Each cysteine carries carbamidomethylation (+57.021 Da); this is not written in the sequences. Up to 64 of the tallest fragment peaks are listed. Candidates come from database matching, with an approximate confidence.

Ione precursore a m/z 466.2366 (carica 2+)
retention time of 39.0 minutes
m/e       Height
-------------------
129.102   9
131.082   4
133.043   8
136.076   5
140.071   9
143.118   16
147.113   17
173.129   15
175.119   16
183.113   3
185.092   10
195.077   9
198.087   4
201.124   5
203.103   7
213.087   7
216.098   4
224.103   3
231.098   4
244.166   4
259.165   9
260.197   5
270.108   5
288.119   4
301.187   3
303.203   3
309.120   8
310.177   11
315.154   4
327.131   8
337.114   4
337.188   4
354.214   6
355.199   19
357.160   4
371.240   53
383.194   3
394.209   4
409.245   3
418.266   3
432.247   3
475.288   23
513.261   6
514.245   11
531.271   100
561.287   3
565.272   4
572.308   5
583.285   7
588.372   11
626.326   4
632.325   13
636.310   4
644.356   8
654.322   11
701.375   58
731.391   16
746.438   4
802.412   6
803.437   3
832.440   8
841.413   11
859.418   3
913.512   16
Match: ETGICPVR
Reliability: 99%
Modifications: only the fixed ones
Chemical formula: C38H66N12O13S
Calculated mass: 930.4593 Da
Mass error: -0.7 ppm
Intensity explained: 46%
Bonds covered: 5 of 7
From protein: Uncharacterized protein (g.15284, A0A1B6EJI5)
Position in protein: 112-119
Precursor neutral mass: 930.459 Da
Marked peaks: 133.04 = C(cam) immonium, 175.12 = y1, 203.10 = a2, 213.09 = b2-H2O, 231.10 = b2, 270.11 = b3-H2O, 288.12 = b3, 354.21 = y3-NH3, 357.16 = int(CPV), 371.24 = y3, 383.19 = b4-H2O, 513.26 = y4-H2O, 514.25 = y4-NH3, 531.27 = y4, 644.36 = y5, 701.38 = y6
Apparently also in the isolation window: QGGTLGSAIK [z=2] - 147.11 = y1, 260.20 = y2, 418.27 = y4, 475.29 = y5, 588.37 = y6, 746.44 = y8

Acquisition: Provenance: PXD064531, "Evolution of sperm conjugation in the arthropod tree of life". Sample conditions: organism: Cuerna striata; material: spermatostyles (pooled from several males); extract: SDS-PAGE gel slice, in-gel tryptic digest; fraction: gel slice 4. Enzyme: trypsin. Note that the instrument was Orbitrap Fusion Lumos.